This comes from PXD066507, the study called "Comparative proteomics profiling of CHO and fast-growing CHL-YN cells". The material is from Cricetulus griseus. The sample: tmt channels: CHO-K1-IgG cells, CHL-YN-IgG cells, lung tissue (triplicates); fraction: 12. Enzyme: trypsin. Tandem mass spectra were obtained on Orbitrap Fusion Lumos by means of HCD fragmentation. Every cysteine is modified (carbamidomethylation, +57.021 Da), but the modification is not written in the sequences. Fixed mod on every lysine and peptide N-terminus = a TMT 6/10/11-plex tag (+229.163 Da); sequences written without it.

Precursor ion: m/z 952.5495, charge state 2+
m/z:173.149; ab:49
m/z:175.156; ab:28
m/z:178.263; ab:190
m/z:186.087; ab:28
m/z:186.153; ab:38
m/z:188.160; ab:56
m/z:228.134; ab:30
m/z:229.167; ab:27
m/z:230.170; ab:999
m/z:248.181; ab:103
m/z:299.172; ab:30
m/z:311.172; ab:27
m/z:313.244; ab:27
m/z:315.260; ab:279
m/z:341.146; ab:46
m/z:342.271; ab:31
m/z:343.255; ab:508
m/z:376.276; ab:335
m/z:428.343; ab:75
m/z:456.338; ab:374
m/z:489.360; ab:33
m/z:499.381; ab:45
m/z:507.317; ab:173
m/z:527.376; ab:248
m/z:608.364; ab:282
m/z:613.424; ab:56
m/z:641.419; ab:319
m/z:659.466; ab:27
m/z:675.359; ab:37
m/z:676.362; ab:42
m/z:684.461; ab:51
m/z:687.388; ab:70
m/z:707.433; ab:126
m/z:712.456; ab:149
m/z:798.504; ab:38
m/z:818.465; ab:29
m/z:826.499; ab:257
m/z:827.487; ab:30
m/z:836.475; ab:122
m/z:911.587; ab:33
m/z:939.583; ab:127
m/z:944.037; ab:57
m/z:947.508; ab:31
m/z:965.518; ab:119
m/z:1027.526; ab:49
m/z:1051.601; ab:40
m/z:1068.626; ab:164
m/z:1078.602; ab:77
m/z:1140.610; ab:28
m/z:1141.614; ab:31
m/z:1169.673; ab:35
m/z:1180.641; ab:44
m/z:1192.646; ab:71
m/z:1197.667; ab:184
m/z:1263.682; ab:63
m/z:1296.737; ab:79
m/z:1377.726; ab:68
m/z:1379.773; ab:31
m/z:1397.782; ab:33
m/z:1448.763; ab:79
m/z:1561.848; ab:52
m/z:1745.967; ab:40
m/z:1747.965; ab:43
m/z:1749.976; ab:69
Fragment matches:
376.28,y1 +K
507.32,y2 +M
608.36,y3 +T
707.43,y4 +V
836.48,y5 +E
965.52,y6 +E
1078.60,y7 +L
1192.65,y8 +N
1263.68,y9 +A
1377.73,y10 +N
1448.76,y11 +A
1561.85,y12 +L
343.26,b1 +L
456.34,b2 +L
527.38,b3 +A
641.42,b4 +N
712.46,b5 +A
826.50,b6 +N
939.58,b7 +L
1068.63,b8 +E
1197.67,b9 +E
1296.74,b10 +V
1397.78,b11 +T
818.47,y5-H2O
947.51,y6-H2O
1051.60,b8-NH3
1180.64,b9-NH3
1379.77,b11-H2O
315.26,a1
428.34,a2
499.38,a3
613.42,a4
684.46,a5
798.50,a6
911.59,a7
1169.67,a9
944.04,precursor-NH3^2+
186.09,int AN
228.13,int NL
299.17,int LAN
230.17,whole tag
Potential peptides:
1. LLANANLEEVTMK	99%
Modified residues: only the fixed ones
Molecular formula: C78[13C]8H148N18[15N]2O25S
Theoretical neutral mass: 1903.0854 Da
Precursor mass error: -0.5 ppm
Bond coverage: 12 of 12